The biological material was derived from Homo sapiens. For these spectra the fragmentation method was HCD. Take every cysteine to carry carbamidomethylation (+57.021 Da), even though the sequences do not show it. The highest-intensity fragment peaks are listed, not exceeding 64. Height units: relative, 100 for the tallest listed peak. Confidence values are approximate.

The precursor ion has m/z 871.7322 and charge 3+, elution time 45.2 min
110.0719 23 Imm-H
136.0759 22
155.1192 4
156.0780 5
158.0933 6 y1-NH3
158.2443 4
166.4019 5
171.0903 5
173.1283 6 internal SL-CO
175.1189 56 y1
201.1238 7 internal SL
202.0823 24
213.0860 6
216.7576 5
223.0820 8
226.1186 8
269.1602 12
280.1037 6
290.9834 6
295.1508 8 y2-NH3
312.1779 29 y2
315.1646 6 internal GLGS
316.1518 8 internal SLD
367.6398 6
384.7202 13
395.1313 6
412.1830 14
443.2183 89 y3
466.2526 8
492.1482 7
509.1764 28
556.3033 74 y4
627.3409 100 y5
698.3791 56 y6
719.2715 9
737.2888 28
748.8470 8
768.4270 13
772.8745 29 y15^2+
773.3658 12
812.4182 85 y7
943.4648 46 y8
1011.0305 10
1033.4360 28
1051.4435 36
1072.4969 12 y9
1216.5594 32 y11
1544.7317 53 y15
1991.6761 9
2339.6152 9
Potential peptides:
  GSLDINDGHCGTGLGSEMNAALMHR | probable, 90%
PTMs: only the fixed ones
Elemental formula: C104H169N35O38S3
Theoretical neutral mass: 2612.1530 Da
Matched intensity: 66%
Precursor neutral mass: 2612.175 Da
Residues whose order the peaks leave open: G1-C10, G11-L14, G15-S16